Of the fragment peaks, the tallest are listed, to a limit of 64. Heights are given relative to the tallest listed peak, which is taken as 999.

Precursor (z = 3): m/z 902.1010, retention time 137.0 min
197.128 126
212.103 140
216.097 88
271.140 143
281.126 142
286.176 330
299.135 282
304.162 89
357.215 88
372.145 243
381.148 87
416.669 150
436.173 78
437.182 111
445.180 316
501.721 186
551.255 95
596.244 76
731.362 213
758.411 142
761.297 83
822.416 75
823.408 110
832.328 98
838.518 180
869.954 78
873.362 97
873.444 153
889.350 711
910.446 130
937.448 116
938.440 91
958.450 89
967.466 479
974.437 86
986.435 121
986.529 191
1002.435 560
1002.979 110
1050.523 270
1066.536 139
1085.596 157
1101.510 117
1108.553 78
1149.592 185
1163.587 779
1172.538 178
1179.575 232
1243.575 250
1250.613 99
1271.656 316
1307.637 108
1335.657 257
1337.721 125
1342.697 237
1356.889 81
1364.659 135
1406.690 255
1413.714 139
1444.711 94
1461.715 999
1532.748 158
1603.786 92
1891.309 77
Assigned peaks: 304.162 y2 +ER | 823.408 y6 | 910.446 y7 +S | 967.466 y8 +G | 1066.536 y9 +V | 1163.587 y10 +P | 1250.613 y11 +S | 1307.637 y12 +G | 1364.659 y13 +G | 1461.715 y14 +P | 731.362 y14²⁺ | 1532.748 y15 +A | 1603.786 y16 +A | 761.297 b6 | 381.148 b6²⁺ | 832.328 b7 +A | 416.669 b7²⁺ | 889.350 b8 +G | 445.180 b8²⁺ | 1002.435 b9 +I | 501.721 b9²⁺ | 1101.510 b10 +V | 551.255 b10²⁺ | 1172.538 b11 +A | 1243.575 b12 +A | 596.244 b5-H2O | 372.145 b6-H2O²⁺ | 436.173 b8-H2O²⁺ | 938.440 b9-CH4SO | 1179.575 b12-CH4SO | 974.437 a9 | 197.128 PV internal | 212.103 PGG internal | 299.135 PGGS internal
Interpretation: HYDPTM[+15.9949]AGIVAAPGGSPVGSFQMIER - confident
Cleavages seen: 16 of 25; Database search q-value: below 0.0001; Taxon: Chlorobaculum tepidum; Observed mass: 2703.281 Da; Stretches of unproven order: H1-M6, F21-I24, E25-R26
Probable co-eluting peptide: TALLAGEVIDTSVM[+15.9949]NVR/2 at m/z 902.98, with 286.176 b3 | 822.416 y7 | 1050.523 y9 | 1149.592 y10 | 1335.657 y12 | 1406.690 y13

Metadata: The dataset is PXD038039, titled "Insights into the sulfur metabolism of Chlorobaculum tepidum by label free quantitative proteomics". The sample was sourced from Chlorobaculum tepidum TLS. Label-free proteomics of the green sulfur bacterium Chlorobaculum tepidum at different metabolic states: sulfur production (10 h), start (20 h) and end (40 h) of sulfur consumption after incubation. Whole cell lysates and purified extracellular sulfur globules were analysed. Recorded for this sample: material: whole cell lysate; time: 20 hours post incubation. The protease here was trypsin. Ion dissociation was performed by HCD.